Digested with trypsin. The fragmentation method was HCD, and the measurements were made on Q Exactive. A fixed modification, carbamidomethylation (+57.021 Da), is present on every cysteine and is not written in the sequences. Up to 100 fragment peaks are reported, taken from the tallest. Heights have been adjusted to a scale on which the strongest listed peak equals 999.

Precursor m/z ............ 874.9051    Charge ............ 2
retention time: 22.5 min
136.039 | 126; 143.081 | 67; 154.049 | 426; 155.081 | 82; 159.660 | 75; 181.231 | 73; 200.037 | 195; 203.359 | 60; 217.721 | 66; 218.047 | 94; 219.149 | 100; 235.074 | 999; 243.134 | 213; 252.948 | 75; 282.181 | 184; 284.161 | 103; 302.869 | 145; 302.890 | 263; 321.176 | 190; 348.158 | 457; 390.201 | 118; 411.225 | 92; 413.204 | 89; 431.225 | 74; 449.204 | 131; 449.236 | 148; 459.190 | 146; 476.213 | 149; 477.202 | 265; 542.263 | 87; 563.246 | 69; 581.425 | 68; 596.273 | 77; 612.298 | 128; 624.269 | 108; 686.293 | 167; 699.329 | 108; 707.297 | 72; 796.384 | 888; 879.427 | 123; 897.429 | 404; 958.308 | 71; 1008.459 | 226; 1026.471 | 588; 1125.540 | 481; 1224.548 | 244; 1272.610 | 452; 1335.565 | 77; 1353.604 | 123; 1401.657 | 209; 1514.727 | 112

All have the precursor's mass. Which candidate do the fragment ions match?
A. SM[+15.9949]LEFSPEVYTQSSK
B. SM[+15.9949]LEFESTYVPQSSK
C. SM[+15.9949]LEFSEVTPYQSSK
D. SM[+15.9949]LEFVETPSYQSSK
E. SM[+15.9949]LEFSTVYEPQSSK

Option D: SM[+15.9949]LEFVETPSYQSSK. b and y ions with a match: 10 for A, 10 for B, 11 for C, 15 for D and 10 for E.

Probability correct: 0.99
Peak assignments:
235.074	b2
243.134	internal LE
284.161	b3-64
321.176	y3
348.158	b3
390.201	internal LEF
413.204	b4-64
431.225	y4-18
449.204	a4
449.236	y4
459.190	b4-18
476.213	internal PSYQ
477.202	b4
563.246	internal PSYQS
596.273	a5
612.298	y5
624.269	b5
699.329	y6
796.384	y7
879.427	y8-18
897.429	y8
1008.459	y9-18
1026.471	y9
1125.540	y10
1272.610	y11
1401.657	y12
1514.727	y13